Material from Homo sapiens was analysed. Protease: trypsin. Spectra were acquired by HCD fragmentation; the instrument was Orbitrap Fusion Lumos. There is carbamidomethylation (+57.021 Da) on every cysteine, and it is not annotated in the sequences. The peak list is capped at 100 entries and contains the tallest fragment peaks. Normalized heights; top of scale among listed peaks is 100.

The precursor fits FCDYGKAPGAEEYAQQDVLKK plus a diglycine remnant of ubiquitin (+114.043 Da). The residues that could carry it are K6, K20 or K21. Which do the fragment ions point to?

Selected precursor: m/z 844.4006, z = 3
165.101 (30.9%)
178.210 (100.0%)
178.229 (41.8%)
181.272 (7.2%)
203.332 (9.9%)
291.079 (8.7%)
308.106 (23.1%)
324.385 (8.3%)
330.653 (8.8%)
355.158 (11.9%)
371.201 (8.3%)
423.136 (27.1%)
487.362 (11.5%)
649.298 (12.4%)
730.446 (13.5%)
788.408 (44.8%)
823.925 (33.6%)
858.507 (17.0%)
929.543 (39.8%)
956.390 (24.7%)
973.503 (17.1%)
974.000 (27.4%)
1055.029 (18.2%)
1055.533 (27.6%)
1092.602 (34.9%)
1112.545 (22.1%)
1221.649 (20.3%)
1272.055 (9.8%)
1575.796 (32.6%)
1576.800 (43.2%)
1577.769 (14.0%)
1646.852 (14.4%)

A fit to y(14)(2+) at 788.408, y(8) at 929.543 and y(9) at 1092.602 is obtained with K6 and not with K20. With the modification on K6 there is a fit to y(14)(2+) at 788.408, y(8) at 929.543 and y(9) at 1092.602; with it on K21 there is not. Site: K6. Peptide: FCDYGK[+114.0429]APGAEEYAQQDVLKK.

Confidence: 99%
Ions assigned: y(14)(2+) = 788.408, y(14) isotope = 1576.800, y(8) = 929.543, y(9) = 1092.602, y(15)(2+) = 823.925, y(14) = 1575.796, y(18)(2+) isotope = 1055.533, y(17)(2+) isotope = 974.000, b(3) = 423.136, b(7) = 956.390, b(2) = 308.106, y(19)(2+) = 1112.545, y(10) = 1221.649, y(18)(2+) = 1055.029, y(17)(2+) = 973.503, y(7) = 858.507, y(15) = 1646.852, y(6) = 730.446, y(4) = 487.362